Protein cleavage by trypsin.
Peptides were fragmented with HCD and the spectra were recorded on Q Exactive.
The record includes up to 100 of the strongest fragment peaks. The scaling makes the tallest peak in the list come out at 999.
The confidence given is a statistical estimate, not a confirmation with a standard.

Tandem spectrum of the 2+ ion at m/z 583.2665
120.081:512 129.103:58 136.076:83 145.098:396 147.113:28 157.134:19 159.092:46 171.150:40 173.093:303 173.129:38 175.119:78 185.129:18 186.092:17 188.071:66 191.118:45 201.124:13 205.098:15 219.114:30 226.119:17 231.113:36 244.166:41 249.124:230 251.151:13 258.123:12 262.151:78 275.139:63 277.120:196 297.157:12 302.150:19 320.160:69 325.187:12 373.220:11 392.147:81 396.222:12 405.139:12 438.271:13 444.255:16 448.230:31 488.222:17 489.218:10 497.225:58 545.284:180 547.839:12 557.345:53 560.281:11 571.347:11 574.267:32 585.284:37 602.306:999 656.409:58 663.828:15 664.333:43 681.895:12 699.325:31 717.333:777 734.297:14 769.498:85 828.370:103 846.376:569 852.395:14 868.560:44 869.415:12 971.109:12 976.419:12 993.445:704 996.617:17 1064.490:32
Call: TAFEDGPWSR
Confidence: 99%
Monoisotopic mass: 1164.5200 Da | Precursor error: -1.3 ppm | Share of listed intensity explained: 84% | Cleavages seen: 9 of 9 | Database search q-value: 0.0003 | Order not shown by the fragments: none
Assignments:
- 175.119: y1
- 262.151: y2
- 448.230: y3
- 545.284: y4
- 602.306: y5
- 717.333: y6
- 846.376: y7
- 993.445: y8
- 497.225: y8++
- 1064.490: y9
- 173.093: b2
- 320.160: b3
- 585.284: y5-NH3
- 699.325: y6-H2O
- 828.370: y7-H2O
- 976.419: y8-NH3
- 488.222: y8-H2O++
- 302.150: b3-H2O
- 145.098: a2
- 574.267: precursor-H2O++
- 191.118: AF-CO internal
- 219.114: AF internal
- 249.124: FE-CO internal
- 277.120: FE internal
- 392.147: FED internal
- 120.081: F immonium
- 159.092: W immonium
Likely also present: APQVLVLAPTR, charge 2, m/z 582.86; its peaks: b3 297.157, y3 373.220, y4 444.255, y5 557.345, y6 656.409, y7 769.498, y8 868.560, y9 996.617